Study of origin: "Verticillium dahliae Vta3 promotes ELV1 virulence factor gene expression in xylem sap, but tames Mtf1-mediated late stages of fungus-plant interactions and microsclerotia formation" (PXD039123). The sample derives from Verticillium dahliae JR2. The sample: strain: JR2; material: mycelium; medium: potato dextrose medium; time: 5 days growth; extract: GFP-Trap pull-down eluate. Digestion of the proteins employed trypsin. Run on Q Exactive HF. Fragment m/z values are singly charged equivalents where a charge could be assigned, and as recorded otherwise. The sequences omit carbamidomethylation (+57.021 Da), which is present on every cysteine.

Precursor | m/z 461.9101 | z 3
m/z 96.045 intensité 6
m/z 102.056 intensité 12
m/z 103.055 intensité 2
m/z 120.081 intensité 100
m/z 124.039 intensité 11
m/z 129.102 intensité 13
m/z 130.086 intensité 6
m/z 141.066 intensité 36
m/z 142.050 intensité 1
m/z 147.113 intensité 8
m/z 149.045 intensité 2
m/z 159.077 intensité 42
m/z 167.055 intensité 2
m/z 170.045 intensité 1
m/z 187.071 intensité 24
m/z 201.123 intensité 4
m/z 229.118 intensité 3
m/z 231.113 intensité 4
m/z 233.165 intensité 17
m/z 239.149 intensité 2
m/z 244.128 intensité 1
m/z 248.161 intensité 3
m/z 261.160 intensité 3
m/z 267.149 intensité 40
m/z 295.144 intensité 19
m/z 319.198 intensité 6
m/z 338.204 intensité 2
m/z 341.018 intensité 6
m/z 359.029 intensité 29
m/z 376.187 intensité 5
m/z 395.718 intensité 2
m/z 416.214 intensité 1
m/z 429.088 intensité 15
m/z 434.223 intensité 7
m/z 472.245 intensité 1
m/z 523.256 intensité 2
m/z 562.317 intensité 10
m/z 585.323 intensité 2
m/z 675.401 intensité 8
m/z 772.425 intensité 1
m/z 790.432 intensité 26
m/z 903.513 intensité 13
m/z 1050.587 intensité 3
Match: GEFFIDIKDATK, 0.99
PTMs: none; Elemental formula: C64H98N14O20; Calculated mass: 1382.7082 Da; Matched intensity: 76%; Backbone bonds with an ion: 10 of 11; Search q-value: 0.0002; Precursor neutral mass: 1382.708 Da; Residues the ladder does not order: G1-E2
Interpreted peaks: 120.081 (imm. F); 159.077 (a2+); 267.149 (int. FF-CO); 790.432 (y7+); 187.071 (b2+); 295.144 (int. FF); 233.165 (int. FI-CO); 903.513 (y8+); 129.102 (y1-H2O+); 102.056 (imm. E); 562.317 (y5+); 675.401 (y6+); 147.113 (y1+); 434.223 (y4+); 319.198 (y3+); 130.086 (y1-NH3+); 376.187 (int. FID); 201.123 (int. ID-CO); 229.118 (int. ID); 248.161 (y2+); 261.160 (int. FI); 1050.587 (y9+); 338.204 (y6++); 523.256 (int. FFID); 395.718 (y7++); 416.214 (y4-H2O+); 772.425 (y7-H2O+); 244.128 (int. KD)